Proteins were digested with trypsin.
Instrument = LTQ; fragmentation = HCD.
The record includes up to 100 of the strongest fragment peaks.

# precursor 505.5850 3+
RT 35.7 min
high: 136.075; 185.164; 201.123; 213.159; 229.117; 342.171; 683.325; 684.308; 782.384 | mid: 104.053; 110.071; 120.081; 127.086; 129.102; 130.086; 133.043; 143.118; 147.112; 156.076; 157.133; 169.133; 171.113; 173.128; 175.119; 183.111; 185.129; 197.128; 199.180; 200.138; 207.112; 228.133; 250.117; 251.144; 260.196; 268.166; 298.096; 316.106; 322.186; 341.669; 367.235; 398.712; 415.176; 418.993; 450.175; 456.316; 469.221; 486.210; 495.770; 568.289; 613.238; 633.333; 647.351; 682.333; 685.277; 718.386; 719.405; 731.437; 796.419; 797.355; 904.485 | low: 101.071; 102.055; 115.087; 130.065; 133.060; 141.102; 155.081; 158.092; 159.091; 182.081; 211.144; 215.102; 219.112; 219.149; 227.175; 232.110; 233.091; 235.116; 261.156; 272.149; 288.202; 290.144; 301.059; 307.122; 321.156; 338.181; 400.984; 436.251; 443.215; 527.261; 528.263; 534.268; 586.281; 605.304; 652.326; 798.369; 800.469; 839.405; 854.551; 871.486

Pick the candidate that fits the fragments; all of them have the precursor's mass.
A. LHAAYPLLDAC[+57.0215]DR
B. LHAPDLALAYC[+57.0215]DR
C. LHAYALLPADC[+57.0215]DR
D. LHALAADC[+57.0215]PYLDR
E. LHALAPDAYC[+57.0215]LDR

B. How many b and y ions does each candidate match? 4 for A, 10 for B, 4 for C, 3 for D and 5 for E.

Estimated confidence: 99%
Interpreted peaks: 175.119 [y1 +R], 290.144 [y2 +D], 450.175 [y3 +C[+57.0215]], 613.238 [y4 +Y], 307.122 [y4²⁺], 797.355 [y6 +LA], 322.186 [b3 +LHA], 534.268 [b5 +PD], 647.351 [b6 +L], 718.386 [b7 +A], 158.092 [y1-NH3], 110.071 [immonium H], 133.043 [immonium C(cam)], 136.075 [immonium Y]